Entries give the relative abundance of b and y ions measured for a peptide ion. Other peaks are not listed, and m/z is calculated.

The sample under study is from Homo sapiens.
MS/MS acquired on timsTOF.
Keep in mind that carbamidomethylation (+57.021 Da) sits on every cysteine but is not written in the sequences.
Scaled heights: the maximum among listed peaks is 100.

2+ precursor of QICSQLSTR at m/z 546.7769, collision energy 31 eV
242.150 53 b2
276.167 72 y2
363.199 68 y3
402.181 76 b3
476.283 41 y4
604.341 73 y5
691.373 100 y6
851.404 59 y7
964.488 59 y8

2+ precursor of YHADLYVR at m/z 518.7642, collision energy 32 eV
301.130 68 b2
437.251 36 y3
487.194 17 b4
550.335 31 y4
600.278 17 b5
665.362 55 y5
736.399 100 y6
873.458 17 y7

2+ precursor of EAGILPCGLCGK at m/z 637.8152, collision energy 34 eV
258.108 100 b3
371.193 41 b4
484.277 94 b5
534.270 34 y5
694.301 29 y6
791.354 56 y7
904.438 69 y8

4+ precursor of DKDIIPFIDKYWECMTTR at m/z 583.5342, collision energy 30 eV
334.646 53 y5²⁺
359.156 46 b3
472.240 71 b4
508.255 29 y4
585.324 100 b5
668.285 26 y5
682.377 29 b6
695.300 61 y10²⁺
751.842 49 y11²⁺
825.376 26 y12²⁺
829.445 32 b7
873.903 46 y13²⁺
983.407 35 y7

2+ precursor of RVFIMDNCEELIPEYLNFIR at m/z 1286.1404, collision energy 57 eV
762.397 53 b6
876.440 57 b7
1051.557 100 y8
1165.513 74 b9
1294.555 34 b10